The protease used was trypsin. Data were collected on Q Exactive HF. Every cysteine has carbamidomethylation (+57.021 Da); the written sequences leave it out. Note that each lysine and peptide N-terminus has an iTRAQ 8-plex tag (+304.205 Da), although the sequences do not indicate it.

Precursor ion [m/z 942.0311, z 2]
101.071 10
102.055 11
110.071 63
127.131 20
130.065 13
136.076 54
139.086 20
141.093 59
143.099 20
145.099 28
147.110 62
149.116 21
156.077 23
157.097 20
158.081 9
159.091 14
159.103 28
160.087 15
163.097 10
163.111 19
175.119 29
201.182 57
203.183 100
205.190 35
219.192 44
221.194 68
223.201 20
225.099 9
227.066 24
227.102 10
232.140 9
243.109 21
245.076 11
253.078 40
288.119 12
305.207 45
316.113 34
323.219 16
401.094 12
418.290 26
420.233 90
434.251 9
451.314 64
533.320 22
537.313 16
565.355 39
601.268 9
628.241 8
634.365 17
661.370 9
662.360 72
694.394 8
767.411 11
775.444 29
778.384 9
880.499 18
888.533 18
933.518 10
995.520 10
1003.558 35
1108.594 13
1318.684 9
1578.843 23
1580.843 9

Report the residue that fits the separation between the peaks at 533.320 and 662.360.
Here the gap is 129.040, a match for glutamate (E) with its residue mass of 129.043.

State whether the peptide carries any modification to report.
Yes, the peptide has deamidation on N1.

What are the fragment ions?
102.055 Imm-E, 420.233 b1+, 451.314 y1+, 533.320 b2+, 565.355 y2+, 634.365 a3+, 662.360 b3+, 767.411 y4+, 775.444 b4+, 880.499 y5+, 888.533 b5+, 933.518 precursor-NH3++, 995.520 y6+, 1003.558 b6+, 1108.594 y7+, 1318.684 b9+

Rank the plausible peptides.
N[Deamidated]LEILDLSDNK (0.99)